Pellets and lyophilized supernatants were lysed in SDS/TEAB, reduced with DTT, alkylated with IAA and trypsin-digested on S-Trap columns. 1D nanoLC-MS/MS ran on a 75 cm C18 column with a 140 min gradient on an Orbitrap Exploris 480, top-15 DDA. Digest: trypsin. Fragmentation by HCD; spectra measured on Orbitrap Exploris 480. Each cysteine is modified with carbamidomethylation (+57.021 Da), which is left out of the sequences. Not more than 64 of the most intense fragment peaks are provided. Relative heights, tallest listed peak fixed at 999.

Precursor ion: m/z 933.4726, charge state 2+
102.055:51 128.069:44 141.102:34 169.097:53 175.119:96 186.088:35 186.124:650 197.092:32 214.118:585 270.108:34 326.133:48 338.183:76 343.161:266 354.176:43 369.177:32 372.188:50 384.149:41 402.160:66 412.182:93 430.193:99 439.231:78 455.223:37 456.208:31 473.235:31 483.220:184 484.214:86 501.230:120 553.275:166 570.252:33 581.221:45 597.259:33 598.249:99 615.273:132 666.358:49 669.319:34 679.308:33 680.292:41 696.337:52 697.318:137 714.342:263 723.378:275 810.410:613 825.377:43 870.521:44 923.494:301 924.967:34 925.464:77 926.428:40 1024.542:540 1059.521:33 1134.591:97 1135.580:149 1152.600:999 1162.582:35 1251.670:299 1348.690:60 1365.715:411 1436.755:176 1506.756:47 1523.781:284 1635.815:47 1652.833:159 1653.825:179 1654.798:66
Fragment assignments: y(1) = 175.119, y(2) = 338.183, y(3) = 439.231, y(4) = 553.275, y(5) = 666.358, y(6) = 723.378, y(7) = 810.410, y(8) = 923.494, y(9) = 1024.542, y(10) = 1152.600, y(11) = 1251.670, y(12) = 1365.715, y(13) = 1436.755, y(14) = 1523.781, y(15) = 1652.833, b(2) = 214.118, b(3) = 343.161, b(4) = 430.193, b(5) = 501.230, b(6) = 615.273, b(7) = 714.342, y(10)-H2O = 1134.591, y(10)-NH3 = 1135.580, y(12)-NH3 = 1348.690, y(14)-NH3 = 1506.756, b(2)-NH3 = 197.092, b(3)-NH3 = 326.133, b(4)-H2O = 412.182, b(5)-H2O = 483.220, b(6)-H2O = 597.259, b(6)-NH3 = 598.249, b(7)-H2O = 696.337, b(7)-NH3 = 697.318, b(8)-NH3 = 825.377, b(9)-NH3 = 926.428, a(2) = 186.124, a(5) = 473.235, parent-NH3²⁺ = 924.967, AN internal = 186.088, SANV internal = 372.188, ESAN internal = 402.160, E immonium = 102.055, y(15)+i = 1653.825
Candidate sequences:
* NVESANVQTLSGLNTYR	possible
* NVESANVQTISGLNTYR	possible
Mass alone cannot separate the I and L versions.
Measured neutral mass: 1864.931 Da